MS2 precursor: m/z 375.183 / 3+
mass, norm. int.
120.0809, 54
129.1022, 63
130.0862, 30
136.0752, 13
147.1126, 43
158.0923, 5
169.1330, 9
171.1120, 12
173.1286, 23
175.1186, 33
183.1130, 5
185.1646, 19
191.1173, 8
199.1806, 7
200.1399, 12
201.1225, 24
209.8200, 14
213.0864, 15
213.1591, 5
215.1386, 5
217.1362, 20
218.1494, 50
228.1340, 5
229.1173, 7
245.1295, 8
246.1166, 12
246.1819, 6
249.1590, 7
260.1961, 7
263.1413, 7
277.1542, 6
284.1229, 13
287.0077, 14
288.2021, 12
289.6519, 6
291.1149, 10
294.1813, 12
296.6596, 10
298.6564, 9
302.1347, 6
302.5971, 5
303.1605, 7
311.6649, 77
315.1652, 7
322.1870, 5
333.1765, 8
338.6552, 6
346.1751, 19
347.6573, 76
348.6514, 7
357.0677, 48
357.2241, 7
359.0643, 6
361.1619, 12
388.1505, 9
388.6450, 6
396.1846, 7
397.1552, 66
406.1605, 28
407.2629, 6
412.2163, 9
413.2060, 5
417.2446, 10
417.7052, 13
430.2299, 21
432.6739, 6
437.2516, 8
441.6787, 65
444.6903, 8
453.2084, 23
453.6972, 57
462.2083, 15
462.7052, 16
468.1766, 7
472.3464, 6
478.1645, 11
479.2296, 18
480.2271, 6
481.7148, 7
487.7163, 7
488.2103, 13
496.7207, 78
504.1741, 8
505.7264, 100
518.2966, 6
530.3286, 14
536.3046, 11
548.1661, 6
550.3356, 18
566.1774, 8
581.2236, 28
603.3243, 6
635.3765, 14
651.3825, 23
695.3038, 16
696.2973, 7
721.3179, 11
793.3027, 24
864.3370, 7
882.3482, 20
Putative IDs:
- LSLNIDPDAK and a calcium ion in place of two protons (+37.947 Da), position not fixed by the fragments [90%]
Source protein: Endoplasmin (HSP90B1, P14625); Species: Homo sapiens
Fragment matches:
y1: 147.1126
y2: 218.1494
y3: 333.1765
y4: 430.2299
y6^2+: 348.6514
y8^2+: 462.2083
y9^2+: 505.7264
b2: 201.1225
y1-H2O: 129.1022
y1-NH3: 130.0862
y2-H2O: 200.1399
y3-H2O: 315.1652
y4-H2O: 412.2163
y4-NH3: 413.2060
y5-NH3: 566.1774
y7-NH3: 793.3027
y7-NH3^2+: 397.1552
y8-H2O^2+: 453.2084
y8-NH3^2+: 453.6972
y9-H2O^2+: 496.7207
b2-H2O: 183.1130
a2: 173.1286
int(PDA): 284.1229

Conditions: Organism: Homo sapiens. Protease: trypsin. Fragmentation: HCD; instrument: Q Exactive HF.